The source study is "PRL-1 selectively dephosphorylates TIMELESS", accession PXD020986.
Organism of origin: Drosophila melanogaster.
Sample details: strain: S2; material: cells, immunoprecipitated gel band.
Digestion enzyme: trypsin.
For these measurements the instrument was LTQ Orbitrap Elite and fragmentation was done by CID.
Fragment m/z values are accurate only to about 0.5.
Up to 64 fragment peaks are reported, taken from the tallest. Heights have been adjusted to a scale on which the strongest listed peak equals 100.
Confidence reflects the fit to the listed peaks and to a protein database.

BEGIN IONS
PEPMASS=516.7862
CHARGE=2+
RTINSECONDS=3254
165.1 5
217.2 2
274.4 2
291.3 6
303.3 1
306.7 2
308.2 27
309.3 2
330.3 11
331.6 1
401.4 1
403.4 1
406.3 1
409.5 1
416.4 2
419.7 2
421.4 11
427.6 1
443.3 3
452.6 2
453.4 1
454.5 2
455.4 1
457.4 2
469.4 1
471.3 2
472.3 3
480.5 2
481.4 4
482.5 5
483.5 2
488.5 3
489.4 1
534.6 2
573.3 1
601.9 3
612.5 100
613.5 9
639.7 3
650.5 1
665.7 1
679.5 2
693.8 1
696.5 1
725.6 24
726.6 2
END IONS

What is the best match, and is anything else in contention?
FC(cam)IPVLQR
P(correct): 0.99

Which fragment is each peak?
- y5++, 306.7
- b2, 308.2
- y3, 416.4
- b3, 421.4
- y7++, 443.3
- y5, 612.5
- y5 isotope, 613.5
- y6, 725.6
- y6 isotope, 726.6

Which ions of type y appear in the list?
y3, y5, y6 and y7.

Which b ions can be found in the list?
b2 and b3.